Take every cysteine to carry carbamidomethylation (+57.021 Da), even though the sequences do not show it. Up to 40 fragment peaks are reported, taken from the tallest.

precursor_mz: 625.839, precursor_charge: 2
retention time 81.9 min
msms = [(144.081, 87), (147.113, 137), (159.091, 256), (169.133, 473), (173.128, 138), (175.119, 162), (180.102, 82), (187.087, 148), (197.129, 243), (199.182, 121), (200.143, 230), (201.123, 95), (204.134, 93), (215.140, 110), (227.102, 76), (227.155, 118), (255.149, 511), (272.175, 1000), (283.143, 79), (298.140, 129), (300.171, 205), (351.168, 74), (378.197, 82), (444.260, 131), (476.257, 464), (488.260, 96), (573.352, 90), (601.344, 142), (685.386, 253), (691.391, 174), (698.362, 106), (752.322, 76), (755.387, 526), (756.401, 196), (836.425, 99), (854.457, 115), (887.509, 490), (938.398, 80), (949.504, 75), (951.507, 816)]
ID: WLPVGPHIM[Oxidation]GK
Confidence in the match: almost certain
Mods: oxidation on M9
Molecular formula: C59H91N15O13S
Calculated mass: 1249.6641 Da
Cleavages seen: 7 of 10
Protein's organism: Rattus norvegicus
Order taken from the database: W1-L2, P6-I8
Annotation: 147.113 (y1) | 204.134 (y2) | 351.168 (y3) | 698.362 (y6) | 755.387 (y7) | 378.197 (y7²⁺) | 854.457 (y8) | 951.507 (y9) | 476.257 (y9²⁺) | 300.171 (b2) | 691.391 (y7-CH4SO) | 887.509 (y9-CH4SO) | 444.260 (y9-CH4SO²⁺) | 272.175 (a2) | 169.133 (int(PV-CO)) | 197.129 (int(PV)) | 488.260 (int(PVGPH)) | 601.344 (int(PVGPHI)) | 159.091 (imm. W)

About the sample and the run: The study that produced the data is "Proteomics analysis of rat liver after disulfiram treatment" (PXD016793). Sample source (organism): Rattus norvegicus. The sample: strain: Sprague-Dawley; material: liver; treatment: disulfiram; dose: 100 mg/kg body weight; medium: standard diet; time: 12 weeks. Protein digestion was performed with trypsin. The instrument in this experiment was Q Exactive; ions were fragmented by HCD.